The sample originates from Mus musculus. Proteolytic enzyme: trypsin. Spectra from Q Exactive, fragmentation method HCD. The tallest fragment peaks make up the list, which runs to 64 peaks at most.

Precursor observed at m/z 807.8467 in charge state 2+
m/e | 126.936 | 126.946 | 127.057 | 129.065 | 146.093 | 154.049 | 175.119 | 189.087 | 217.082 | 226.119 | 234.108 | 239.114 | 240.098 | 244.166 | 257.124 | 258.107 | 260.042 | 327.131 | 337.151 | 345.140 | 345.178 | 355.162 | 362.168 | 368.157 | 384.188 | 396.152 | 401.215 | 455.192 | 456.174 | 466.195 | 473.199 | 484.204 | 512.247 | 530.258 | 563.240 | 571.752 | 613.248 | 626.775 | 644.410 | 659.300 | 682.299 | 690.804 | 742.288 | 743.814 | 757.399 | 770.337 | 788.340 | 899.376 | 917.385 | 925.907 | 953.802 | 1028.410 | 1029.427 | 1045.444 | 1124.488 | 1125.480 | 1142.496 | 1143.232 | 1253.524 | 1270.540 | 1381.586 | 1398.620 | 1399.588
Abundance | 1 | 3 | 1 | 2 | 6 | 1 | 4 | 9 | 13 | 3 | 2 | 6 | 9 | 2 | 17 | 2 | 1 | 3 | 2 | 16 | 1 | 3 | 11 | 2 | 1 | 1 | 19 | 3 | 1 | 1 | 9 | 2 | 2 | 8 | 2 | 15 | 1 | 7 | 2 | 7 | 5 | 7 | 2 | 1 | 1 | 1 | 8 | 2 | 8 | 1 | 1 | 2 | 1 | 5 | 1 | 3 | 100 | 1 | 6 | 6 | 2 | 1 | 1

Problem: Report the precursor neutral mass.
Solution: 1613.679 Da, found by subtracting 1.00728 from the m/z and multiplying the difference by 2.

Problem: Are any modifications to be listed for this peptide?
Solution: No modifications to list.

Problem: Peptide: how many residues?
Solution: 13 residues long.

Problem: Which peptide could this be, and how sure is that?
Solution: SEQQPQEEEEPER
ID confidence: very high

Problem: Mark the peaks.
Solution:
y_1: 175.119
a_2: 189.087
b_2: 217.082
int(QP): 226.119
int(EQ-H2O): 240.098
int(QQ): 257.124
int(EQ): 258.107
b_3-H2O: 327.131
int(PQE-H2O): 337.151
b_3: 345.140
int(PQE): 355.162
y_3-NH3: 384.188
y_3: 401.215
b_4-H2O: 455.192
b_4-NH3: 456.174
b_4: 473.199
int(PQEE): 484.204
y_4-H2O: 512.247
y_4: 530.258
y_9-NH3²⁺: 563.240
y_9²⁺: 571.752
int(PQEEE): 613.248
y_10-H2O²⁺: 626.775
y_5: 659.300
y_11-H2O²⁺: 690.804
int(PQEEEE): 742.288
y_6-H2O: 770.337
y_6: 788.340
y_7-H2O: 899.376
y_7: 917.385
y_8-NH3: 1028.410
y_8: 1045.444
y_9-H2O: 1124.488
y_9-NH3: 1125.480
y_9: 1142.496
y_10-NH3: 1253.524
y_11-NH3: 1381.586
y_11: 1398.620

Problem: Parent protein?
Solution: RalA-binding protein 1 (Ralbp1, Q62172), residues 601 to 613.